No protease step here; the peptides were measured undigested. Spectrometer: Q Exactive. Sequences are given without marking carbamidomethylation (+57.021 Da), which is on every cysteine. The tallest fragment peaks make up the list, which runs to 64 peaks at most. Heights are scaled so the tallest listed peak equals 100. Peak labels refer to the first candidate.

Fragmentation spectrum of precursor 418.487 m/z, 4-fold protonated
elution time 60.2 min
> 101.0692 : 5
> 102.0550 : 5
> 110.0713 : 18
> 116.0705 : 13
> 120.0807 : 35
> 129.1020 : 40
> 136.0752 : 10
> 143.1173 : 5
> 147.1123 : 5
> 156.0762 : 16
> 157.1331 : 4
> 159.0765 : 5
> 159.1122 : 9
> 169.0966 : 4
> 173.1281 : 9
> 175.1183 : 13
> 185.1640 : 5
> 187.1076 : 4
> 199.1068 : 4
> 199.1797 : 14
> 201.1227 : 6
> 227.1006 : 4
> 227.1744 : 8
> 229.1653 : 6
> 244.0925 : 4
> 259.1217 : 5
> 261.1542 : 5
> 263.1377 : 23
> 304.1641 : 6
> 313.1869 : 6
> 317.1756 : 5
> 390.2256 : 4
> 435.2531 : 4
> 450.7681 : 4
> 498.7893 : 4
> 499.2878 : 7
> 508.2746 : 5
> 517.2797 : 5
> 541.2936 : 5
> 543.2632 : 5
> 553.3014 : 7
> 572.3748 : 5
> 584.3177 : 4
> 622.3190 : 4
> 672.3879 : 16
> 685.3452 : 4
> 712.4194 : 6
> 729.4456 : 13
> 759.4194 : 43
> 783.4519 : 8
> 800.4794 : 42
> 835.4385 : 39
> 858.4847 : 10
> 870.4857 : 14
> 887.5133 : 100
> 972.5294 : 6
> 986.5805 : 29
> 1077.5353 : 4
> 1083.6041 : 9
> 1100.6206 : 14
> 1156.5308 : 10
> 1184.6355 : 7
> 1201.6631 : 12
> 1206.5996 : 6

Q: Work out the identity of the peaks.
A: 147.1123 y1 +K | 729.4456 y6 | 800.4794 y7 +A | 887.5133 y8 +S | 986.5805 y9 +V | 1100.6206 y10 +N | 1201.6631 y11 +T | 227.1744 b2 +IL | 685.3452 b6 | 129.1020 y1-H2O | 712.4194 y6-NH3 | 783.4519 y7-NH3 | 870.4857 y8-NH3 | 435.2531 y8-H2O 2+ | 1083.6041 y10-NH3 | 1184.6355 y11-NH3 | 553.3014 b5-H2O | 199.1797 a2 | 101.0692 immonium Q

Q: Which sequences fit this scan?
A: ILDQTNVSAAAQRRK
Confidence: 0.99

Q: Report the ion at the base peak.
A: The ion observed at m/z 887.5133 is y8. It represents the last 8 residues (SAAAQRRK), charge 1+.

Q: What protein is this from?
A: Heterogeneous nuclear ribonucleoprotein U (Hnrnpu, Q8VEK3), residues 554 to 568.

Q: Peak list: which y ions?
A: y1, y6, y7, y8, y9, y10 and y11.